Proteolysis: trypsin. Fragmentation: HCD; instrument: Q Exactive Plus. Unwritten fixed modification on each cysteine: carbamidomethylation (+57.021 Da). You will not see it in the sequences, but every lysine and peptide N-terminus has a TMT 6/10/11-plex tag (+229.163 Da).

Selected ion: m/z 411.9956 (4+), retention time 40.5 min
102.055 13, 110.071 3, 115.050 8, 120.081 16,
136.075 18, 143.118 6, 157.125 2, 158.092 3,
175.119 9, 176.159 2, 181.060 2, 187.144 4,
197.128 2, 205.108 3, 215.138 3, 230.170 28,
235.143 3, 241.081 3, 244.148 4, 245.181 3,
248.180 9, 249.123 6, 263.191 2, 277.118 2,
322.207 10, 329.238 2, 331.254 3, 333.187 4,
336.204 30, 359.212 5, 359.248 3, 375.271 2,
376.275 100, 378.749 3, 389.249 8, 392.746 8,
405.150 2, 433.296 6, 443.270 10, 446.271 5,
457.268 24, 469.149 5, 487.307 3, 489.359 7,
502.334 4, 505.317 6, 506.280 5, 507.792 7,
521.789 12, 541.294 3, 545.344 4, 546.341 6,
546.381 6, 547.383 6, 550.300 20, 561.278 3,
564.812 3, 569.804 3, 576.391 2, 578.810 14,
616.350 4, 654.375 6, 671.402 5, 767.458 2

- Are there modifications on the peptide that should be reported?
  Modifications to report: none.

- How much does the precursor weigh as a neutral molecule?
  The calculation (m/z − 1.00728) × 4 returns 1643.953 Da.

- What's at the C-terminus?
  K (lysine).

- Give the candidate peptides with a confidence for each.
  1) RGVEIEEGGIK (high, 99%)

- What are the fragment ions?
  y1 = 376.275; b4(2+) = 336.204; intact tag = 230.170; b6(2+) = 457.268; b8(2+) = 550.300; b9(2+) = 578.810; imm(E) = 102.055; b7(2+) = 521.789; int GG = 115.050; b5(2+) = 392.746; y2 = 489.359; b4-NH3 = 654.375; y3 = 546.381; b4 = 671.402; y2(2+) = 245.181; y1-NH3 = 359.248; b8-H2O(2+) = 541.294; b9-H2O(2+) = 569.804; b5-NH3 = 767.458